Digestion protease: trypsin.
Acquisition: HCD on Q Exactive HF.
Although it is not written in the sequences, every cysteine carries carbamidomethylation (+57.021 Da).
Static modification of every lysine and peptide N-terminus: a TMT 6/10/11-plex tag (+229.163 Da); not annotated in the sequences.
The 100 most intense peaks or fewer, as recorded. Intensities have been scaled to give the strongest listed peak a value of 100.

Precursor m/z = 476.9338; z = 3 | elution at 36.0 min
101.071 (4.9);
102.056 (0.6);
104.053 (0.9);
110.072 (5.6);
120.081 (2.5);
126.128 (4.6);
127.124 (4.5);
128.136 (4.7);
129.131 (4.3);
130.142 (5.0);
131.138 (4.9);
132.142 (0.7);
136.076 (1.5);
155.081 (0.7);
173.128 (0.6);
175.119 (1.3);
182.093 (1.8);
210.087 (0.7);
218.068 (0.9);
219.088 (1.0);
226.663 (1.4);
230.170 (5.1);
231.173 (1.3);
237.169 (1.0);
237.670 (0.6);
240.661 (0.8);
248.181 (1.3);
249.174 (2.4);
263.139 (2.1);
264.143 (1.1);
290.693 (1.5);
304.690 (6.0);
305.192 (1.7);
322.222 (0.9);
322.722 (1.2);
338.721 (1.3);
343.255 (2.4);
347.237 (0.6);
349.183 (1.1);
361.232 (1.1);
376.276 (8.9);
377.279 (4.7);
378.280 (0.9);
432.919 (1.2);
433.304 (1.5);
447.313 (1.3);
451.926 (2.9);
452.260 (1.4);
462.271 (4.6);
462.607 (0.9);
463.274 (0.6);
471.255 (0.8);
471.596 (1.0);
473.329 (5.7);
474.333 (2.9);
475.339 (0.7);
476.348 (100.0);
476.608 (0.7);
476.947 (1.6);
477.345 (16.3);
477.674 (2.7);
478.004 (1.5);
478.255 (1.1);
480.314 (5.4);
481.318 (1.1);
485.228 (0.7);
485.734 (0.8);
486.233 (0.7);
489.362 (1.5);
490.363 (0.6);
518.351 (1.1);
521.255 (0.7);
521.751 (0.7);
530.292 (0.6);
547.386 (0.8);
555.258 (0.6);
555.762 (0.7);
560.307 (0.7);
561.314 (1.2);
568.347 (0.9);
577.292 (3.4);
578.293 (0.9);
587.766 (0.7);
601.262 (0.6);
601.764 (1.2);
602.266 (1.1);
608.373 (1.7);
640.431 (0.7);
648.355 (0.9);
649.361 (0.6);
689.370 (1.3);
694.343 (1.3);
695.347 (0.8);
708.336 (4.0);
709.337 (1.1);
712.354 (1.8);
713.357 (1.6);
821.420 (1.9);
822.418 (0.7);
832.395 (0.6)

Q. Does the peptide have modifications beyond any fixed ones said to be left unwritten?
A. No modification to report.

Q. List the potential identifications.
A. LHQLMDLSSR (99%)

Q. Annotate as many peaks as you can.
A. 101.071: immonium Q | 104.053: immonium M | 110.072: immonium H | 126.128: reporter ion | 127.124: reporter ion | 128.136: reporter ion | 129.131: reporter ion | 130.142: reporter ion | 131.138: reporter ion | 132.142: reporter ion isotope | 175.119: y1 | 230.170: cleaved tag | 231.173: cleaved tag isotope | 240.661: b2^2 | 304.690: b3^2 | 305.192: b3^2 isotope | 343.255: b1 | 349.183: y3 | 361.232: b4^2 | 462.271: y4 | 463.274: y4 isotope | 471.255: p-NH3^3 | 480.314: b2 | 481.318: b2 isotope | 577.292: y5 | 578.293: y5 isotope | 608.373: b3 | 708.336: y6 | 709.337: y6 isotope | 821.420: y7 | 822.418: y7 isotope